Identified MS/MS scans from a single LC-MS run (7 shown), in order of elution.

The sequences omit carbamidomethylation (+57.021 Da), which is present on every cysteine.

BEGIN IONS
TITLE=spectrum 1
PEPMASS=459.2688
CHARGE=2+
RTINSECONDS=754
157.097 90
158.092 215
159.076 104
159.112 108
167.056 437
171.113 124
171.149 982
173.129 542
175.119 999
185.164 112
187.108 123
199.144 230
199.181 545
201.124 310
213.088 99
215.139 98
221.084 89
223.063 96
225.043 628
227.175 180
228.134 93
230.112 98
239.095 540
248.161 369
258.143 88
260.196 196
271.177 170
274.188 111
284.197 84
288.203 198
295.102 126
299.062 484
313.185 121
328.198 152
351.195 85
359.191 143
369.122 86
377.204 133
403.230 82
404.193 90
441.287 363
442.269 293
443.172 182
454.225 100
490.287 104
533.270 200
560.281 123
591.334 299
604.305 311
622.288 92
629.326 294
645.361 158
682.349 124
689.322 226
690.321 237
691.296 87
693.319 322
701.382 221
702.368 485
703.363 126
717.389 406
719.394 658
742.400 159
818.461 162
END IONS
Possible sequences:
- VVQTLETK: 99%
Matched intensity: 27%; Observed mass: 916.523 Da
Annotation: a2 = 171.149, y6 = 719.394, y6-NH3 = 702.368, y2 = 248.161, y5 = 591.334, int VQTL = 442.269, b2 = 199.144, y6-H2O = 701.382, y7 = 818.461, y3-H2O = 359.191, y3 = 377.204, y4 = 490.287, y6-H2O^2 = 351.195

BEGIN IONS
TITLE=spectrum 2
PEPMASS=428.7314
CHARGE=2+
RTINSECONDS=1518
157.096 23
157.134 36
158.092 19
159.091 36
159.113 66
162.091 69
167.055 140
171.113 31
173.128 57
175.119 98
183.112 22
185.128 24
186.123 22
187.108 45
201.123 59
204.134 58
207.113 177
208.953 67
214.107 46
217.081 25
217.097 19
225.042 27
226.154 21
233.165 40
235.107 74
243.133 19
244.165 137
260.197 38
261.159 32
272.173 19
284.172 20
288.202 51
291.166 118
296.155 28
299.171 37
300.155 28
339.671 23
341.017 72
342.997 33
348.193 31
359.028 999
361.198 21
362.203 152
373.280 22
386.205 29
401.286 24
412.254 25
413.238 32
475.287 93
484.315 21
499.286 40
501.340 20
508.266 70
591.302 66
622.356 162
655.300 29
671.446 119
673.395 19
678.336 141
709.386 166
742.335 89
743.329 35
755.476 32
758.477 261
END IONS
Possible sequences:
- FSFLASGK: 99%
Matched intensity: 24%; Observed mass: 855.448 Da
Annotation: a2 = 207.113, y7 = 709.386, y6 = 622.356, y4 = 362.203, y3 = 291.166, y5 = 475.287, b2 = 235.107, y2 = 204.134, y2-NH3 = 187.108, int SFL = 348.193, y2-H2O = 186.123, b2-H2O = 217.097

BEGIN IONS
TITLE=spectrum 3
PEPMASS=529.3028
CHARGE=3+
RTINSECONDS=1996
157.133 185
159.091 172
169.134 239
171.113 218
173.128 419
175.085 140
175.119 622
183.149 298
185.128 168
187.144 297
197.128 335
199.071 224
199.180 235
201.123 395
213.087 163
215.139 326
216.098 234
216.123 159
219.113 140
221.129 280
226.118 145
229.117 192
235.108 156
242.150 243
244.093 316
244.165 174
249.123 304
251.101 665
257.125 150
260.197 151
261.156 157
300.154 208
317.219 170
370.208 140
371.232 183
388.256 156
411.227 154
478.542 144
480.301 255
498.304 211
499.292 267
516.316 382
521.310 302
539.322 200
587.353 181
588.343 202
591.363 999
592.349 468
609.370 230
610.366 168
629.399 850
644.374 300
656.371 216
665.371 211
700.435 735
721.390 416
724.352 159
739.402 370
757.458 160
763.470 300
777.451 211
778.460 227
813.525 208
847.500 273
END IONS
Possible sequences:
- EAKPIAEFALQQIK: 99%
Matched intensity: 32%; Observed mass: 1584.887 Da
Annotation: y5 = 629.399, y6 = 700.435, b6-H2O = 592.349, b7-H2O = 721.390, y4 = 516.316, b7 = 739.402, b5-H2O = 521.310, y7 = 847.500, y4-NH3 = 499.292, y4-H2O = 498.304, b5 = 539.322, y3-NH3 = 371.232, b6 = 610.366, b5-H2O^2 = 261.156, y3 = 388.256, int PIAE = 411.227, y2 = 260.197, b7^2 = 370.208

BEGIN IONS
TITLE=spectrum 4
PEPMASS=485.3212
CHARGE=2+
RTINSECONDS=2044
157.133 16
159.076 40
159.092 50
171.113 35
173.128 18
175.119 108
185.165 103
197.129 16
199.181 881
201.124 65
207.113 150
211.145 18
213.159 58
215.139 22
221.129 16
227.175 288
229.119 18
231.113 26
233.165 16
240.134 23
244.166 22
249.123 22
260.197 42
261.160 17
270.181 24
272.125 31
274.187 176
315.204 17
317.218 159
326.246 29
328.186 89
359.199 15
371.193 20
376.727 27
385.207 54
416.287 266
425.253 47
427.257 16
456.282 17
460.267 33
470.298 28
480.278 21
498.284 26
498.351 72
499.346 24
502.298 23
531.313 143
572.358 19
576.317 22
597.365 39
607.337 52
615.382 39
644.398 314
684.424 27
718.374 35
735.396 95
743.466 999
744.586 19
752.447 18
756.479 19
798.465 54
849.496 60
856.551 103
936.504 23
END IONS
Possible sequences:
- LIVLDVGLK: 99%
Matched intensity: 69%; Observed mass: 968.628 Da
Annotation: y7 = 743.466, a2 = 199.181, y6 = 644.398, b2 = 227.175, y4 = 416.287, y3 = 317.218, y5 = 531.313, int IV-CO = 185.165, y8 = 856.551, int VLD = 328.186, int LD-CO = 201.124, int IV = 213.159, int LDVG = 385.207, y2 = 260.197, int GL = 171.113, int DVG = 272.125, b3 = 326.246, int VGL = 270.181, int LD = 229.119, int VLDV = 427.257

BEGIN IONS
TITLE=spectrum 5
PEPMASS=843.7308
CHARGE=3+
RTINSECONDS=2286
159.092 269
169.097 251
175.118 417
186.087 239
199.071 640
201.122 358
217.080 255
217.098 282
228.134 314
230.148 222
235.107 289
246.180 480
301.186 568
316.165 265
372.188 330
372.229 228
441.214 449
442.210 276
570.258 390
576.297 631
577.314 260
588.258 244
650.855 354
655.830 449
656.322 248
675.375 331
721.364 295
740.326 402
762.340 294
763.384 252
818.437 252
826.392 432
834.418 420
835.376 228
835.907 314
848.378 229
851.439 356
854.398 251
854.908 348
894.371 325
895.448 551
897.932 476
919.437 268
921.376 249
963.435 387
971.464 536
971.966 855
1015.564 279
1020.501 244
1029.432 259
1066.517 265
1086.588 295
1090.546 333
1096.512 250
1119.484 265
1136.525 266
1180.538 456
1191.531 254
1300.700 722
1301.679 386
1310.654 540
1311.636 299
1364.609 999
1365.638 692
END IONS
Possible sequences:
- (pyro)-QIFSEFSGGTKPGDEAGYVGTGDVK: 90%
Matched intensity: 28%; Observed mass: 2528.171 Da
Annotation: y14 = 1364.609, y20^2 isotope = 971.966, y6 = 576.297, y9 = 895.448, y20^2 = 971.464, y2 = 246.180, y19^2 = 897.932, b4-H2O = 441.214, b5-H2O = 570.258, y7 = 675.375, b3 = 372.188, y18^2 = 854.398, b5 = 588.258

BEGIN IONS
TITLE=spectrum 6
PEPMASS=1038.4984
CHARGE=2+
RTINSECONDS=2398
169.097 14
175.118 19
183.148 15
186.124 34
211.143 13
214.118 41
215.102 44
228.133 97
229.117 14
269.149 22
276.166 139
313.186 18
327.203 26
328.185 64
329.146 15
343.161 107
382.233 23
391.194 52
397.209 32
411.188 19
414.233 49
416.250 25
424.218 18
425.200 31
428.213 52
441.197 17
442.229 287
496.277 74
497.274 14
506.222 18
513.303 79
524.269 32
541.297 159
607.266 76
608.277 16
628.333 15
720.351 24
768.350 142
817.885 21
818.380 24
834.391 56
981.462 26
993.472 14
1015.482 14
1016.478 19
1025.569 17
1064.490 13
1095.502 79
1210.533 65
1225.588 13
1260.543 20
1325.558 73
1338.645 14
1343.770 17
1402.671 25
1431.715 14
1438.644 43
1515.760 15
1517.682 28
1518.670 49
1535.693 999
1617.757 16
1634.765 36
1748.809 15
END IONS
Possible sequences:
- VDLNVPLDDNFNITDDTR: 99%
Matched intensity: 85%; Observed mass: 2074.982 Da
Annotation: y13 = 1535.693, b4 = 442.229, b5 = 541.297, y13^2 = 768.350, y2 = 276.166, int DLN = 343.161, int LN = 228.133, a5 = 513.303, y9 = 1095.502, y5 = 607.266, y11 = 1325.558, y10 = 1210.533, b3 = 328.185, y7 = 834.391, y3 = 391.194, y13-NH3 = 1518.670, a4 = 414.233, b2 = 215.102, y12 = 1438.644, int NV = 214.118, y14 = 1634.765, int NV-CO = 186.124, b5-NH3 = 524.269, b4-NH3 = 425.200, y13-H2O = 1517.682, y8 = 981.462, int LNV = 327.203, y14^2 isotope = 818.380, y6 = 720.351, y14^2 = 817.885, y1 = 175.118, b4-H2O = 424.218, y4 = 506.222, int PLDD = 441.197, y15 = 1748.809, int PL-CO = 183.148, int DL = 229.117, int PL = 211.143

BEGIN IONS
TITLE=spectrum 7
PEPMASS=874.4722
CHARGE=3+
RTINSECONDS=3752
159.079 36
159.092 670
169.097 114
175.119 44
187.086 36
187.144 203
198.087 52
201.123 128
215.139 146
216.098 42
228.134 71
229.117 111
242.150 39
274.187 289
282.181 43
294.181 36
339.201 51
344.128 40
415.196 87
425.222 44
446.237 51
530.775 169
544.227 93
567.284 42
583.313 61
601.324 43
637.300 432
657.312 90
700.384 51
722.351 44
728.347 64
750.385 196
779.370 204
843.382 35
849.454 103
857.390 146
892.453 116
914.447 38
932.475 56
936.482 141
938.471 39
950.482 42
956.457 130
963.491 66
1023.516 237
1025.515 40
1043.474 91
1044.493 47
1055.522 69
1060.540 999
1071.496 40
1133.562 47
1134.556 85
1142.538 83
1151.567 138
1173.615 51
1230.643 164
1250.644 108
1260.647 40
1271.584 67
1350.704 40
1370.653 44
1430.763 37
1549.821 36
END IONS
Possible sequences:
- TILDSAVSYLQSLGIPAIGFEGDVR: 90%
Matched intensity: 41%; Source protein: 2,4-dienoyl-CoA reductase [(3E)-enoyl-CoA-producing] (LOC104219422, A0A1U7VTZ2); Protein positions: 47-71; Observed mass: 2620.395 Da
Annotation: y10 = 1060.540, y2 = 274.187, y7 = 779.370, a2 = 187.144, y10^2 = 530.775, y12 = 1230.643, b2 = 215.139, y8 = 892.453, y9 = 963.491, b6-H2O = 583.313, b9-H2O = 932.475, b7 = 700.384, y4 = 446.237, int GIPA = 339.201, y6 = 722.351, y1 = 175.119, b6 = 601.324, int IPA = 282.181, b9 = 950.482, int AIG = 242.150, y14 = 1430.763
Probably mixed in: DIWPSTEEIAEVVQSSVLPDMFK, charge 3, m/z 874.10; its peaks: b2 = 229.117, y2 = 294.181, b3 = 415.196, y3 = 425.222, y5 = 637.300, y6 = 750.385, y7 = 849.454, y8 = 936.482, y9 = 1023.516, b9 = 1071.496, b10 = 1142.538, y11 = 1250.644, b11 = 1271.584, b12 = 1370.653

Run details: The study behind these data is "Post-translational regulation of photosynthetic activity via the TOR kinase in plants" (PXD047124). Origin (species): Nicotiana benthamiana. The study asks how TOR kinase regulates the chloroplast ppGpp synthase RSH3. Proteomic runs in Nicotiana benthamiana leaves test proximity labelling of proteins by TurboID-LST8 against a TurboID-YFP control (with or without co-expressed RSH3-GFP, 30 min or 2 h biotin). They also map phosphosites on immunoprecipitated RSH3 N-terminal region-GFP after TOR inhibition with AZD-8055 or a mock control. Recorded for this sample: material: leaf; treatment: biotin labelling; time: 30 min; extract: streptavidin enrichment of biotinylated proteins. Enzymatic digestion was performed using trypsin. Peptides were fragmented with HCD and the spectra were recorded on Q Exactive.